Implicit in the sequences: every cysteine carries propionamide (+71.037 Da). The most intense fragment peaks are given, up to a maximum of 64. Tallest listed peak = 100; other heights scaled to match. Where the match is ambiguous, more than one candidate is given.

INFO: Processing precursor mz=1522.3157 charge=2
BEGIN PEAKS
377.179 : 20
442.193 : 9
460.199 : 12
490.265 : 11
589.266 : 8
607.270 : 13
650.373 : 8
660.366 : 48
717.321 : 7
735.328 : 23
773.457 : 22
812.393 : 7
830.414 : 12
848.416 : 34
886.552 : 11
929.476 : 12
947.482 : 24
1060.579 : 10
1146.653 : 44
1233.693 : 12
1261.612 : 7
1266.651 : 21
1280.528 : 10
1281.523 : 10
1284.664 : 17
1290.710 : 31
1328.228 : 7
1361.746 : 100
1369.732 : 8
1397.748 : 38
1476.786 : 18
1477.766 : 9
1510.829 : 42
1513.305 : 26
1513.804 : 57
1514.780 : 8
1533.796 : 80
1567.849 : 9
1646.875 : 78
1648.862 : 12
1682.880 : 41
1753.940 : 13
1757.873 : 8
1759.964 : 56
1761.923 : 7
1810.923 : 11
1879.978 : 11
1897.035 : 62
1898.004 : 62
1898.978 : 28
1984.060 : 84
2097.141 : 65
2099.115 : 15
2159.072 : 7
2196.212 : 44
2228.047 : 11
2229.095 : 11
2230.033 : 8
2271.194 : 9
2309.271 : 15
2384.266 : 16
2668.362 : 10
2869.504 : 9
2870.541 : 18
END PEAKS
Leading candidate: STAEAFQIVLSHLLGDAGSPYLIGLISDR
Probability: 99%
Other candidates: none found
Chemical formula: C137H219N35O43 | Monoisotopic mass: 3042.6026 Da | Precursor error: +4.7 ppm | Intensity explained: 83% | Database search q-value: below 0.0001 | Protein: Protein spinster homolog 1 (SPNS1, Q9H2V7) | Position in protein: 416-444 | Measured neutral mass: 3042.617 Da
Peak annotations: 377.179 is y3, 490.265 is y4, 660.366 is y6, 773.457 is y7, 886.552 is y8, 1146.653 is y10, 1233.693 is y11, 1290.710 is y12, 1361.746 is y13, 1476.786 is y14, 1533.796 is y15, 1646.875 is y16, 1759.964 is y17, 1897.035 is y18, 1984.060 is y19, 2097.141 is y20, 2196.212 is y21, 2309.271 is y22, 1328.228 is y25 2+, 460.199 is b5, 607.270 is b6, 735.328 is b7, 848.416 is b8, 947.482 is b9, 1060.579 is b10, 1284.664 is b12, 1397.748 is b13, 1510.829 is b14, 1567.849 is b15, 1682.880 is b16, 1753.940 is b17, 1810.923 is b18, 2271.194 is b22, 2384.266 is b23, 2869.504 is b28, 442.193 is b5-H2O, 589.266 is b6-H2O, 717.321 is b7-H2O, 830.414 is b8-H2O, 929.476 is b9-H2O, 1266.651 is b12-H2O, 1879.978 is b19-H2O, 1513.305 is precursor-H2O 2+, 1513.804 is precursor-NH3 2+

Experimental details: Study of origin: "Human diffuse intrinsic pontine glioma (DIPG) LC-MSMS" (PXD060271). Taxon: Homo sapiens. Proteins were cut into peptides with trypsin. Spectra from Q Exactive HF, fragmentation method HCD.